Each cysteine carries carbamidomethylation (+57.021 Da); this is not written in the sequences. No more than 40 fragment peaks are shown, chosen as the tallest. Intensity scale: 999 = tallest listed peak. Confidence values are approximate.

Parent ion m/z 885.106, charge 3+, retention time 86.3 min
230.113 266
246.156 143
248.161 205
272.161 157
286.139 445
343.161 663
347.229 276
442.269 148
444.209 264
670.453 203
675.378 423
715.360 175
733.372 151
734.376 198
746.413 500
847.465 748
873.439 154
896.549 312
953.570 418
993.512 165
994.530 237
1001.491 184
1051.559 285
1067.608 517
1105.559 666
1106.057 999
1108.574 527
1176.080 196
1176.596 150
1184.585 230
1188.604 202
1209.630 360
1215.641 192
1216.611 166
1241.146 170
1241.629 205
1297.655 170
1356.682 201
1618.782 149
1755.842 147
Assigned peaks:
m/z 246.16: y_2 +AR
m/z 675.38: y_6
m/z 746.41: y_7 +A
m/z 847.47: y_8 +T
m/z 994.53: y_9 +F
m/z 1051.56: y_10 +G
m/z 1108.57: y_11 +G
m/z 1209.63: y_12 +T
m/z 1356.68: y_13 +F
m/z 1618.78: y_15 +DF
m/z 1755.84: y_16 +H
m/z 1105.56: y_20^2
m/z 1184.59: y_22^2 +GT
m/z 1241.15: y_23^2 +I
m/z 286.14: b_2 +[Carbamyl]-EI
m/z 343.16: b_3 +G
m/z 444.21: b_4 +T
m/z 1176.08: y_22-NH3^2
m/z 272.16: int IGT
m/z 1106.06: y_20^2 13C
Proposed peptide: [Carbamyl]-EIGTPIIMHDFFTGGFTANTTLAR
Assignment confidence: strong, 90%
Mods: carbamylation on the N-terminus | Elemental formula: C119H181N31O36S | Matched intensity: 63% | Bonds covered: 15 of 23 | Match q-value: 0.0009 | Source protein: Ribulose bisphosphate carboxylase large chain (cbbL, P54205) | Residues: 254-277 | Taxon: Synechocystis sp. | Neutral mass: 2652.296 Da | Stretches of unproven order: P5-M8, D10-F11, N19-L22, A23-R24

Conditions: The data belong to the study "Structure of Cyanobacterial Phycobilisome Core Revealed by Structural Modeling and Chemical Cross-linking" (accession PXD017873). Sample organism: Synechocystis sp. PCC 6803 substr. GT-S. Experimental condition: treatment: BS3 chemical cross-linking. Digestion was done with trypsin. Spectra were acquired on Q Exactive HF.